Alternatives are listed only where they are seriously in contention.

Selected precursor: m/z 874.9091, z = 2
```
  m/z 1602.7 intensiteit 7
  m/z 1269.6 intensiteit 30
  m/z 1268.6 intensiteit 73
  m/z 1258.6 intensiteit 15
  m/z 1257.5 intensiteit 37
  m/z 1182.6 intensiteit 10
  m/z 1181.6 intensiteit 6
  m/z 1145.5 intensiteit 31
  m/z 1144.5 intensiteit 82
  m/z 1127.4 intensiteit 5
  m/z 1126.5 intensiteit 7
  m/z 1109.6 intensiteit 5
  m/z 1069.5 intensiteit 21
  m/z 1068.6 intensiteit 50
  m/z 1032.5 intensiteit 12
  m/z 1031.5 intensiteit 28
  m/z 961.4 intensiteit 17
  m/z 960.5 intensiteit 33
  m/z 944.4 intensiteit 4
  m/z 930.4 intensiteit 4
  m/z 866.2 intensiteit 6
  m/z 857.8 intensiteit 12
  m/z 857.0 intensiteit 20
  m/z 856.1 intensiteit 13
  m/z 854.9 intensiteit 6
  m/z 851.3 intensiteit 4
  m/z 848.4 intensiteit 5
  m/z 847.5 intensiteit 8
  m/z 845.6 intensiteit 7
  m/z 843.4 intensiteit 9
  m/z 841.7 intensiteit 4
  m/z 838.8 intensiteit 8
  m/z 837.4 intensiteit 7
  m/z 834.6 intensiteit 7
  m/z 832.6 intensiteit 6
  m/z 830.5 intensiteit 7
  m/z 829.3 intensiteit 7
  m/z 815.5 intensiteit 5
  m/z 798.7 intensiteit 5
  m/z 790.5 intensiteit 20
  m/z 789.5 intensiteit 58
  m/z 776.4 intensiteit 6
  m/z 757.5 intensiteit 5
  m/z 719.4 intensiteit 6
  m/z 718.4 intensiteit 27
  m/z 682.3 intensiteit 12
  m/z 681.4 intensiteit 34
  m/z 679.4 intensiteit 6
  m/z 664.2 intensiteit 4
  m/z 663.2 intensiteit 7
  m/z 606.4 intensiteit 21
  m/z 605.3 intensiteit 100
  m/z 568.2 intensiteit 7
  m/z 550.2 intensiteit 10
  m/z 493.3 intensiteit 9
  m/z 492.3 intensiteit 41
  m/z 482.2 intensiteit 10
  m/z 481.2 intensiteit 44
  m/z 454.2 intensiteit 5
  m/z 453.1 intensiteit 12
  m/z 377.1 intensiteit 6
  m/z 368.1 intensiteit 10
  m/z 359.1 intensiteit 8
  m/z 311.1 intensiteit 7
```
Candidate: M[Oxidation]YGISLC[Trioxidation]QAILDETK (fairly high)
PTMs: oxidation on M1 and trioxidation on C7; Calculated monoisotopic mass: 1747.8008 Da; Mass error: +1.6 ppm; Share of listed intensity explained: 82%; Protein's organism: Homo sapiens; Order taken from the database: M1-Y2, C7-Q8, E13-T14
Explained peaks: 311.1 b(2); 359.1 y(3)-H2O; 368.1 b(3); 377.1 y(3); 453.1 a(4); 481.2 b(4); 482.2 b(4) 13C; 492.3 y(4); 493.3 y(4) 13C; 550.2 b(5)-H2O; 568.2 b(5); 605.3 y(5); 606.4 y(5) 13C; 663.2 b(6)-H2O; 681.4 b(6); 682.3 b(6) 13C; 718.4 y(6); 719.4 y(6) 13C; 789.5 y(7); 790.5 y(7) 13C; 960.5 b(8); 961.4 b(8) 13C; 1031.5 b(9); 1032.5 b(9) 13C; 1068.6 y(9); 1069.5 y(9) 13C; 1126.5 b(10)-H2O; 1144.5 b(10); 1145.5 b(10) 13C; 1181.6 y(10); 1257.5 b(11); 1258.6 b(11) 13C; 1268.6 y(11); 1269.6 y(11) 13C; 1602.7 b(14)

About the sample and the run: Sample conditions: organism: Homo sapiens; material: aortic valve tissue extracellular vesicles. Enzyme used for proteolysis: trypsin. Instrument used: Orbitrap Fusion Lumos. Fragmentation used: CID. Fragment m/z values are accurate only to about 0.5.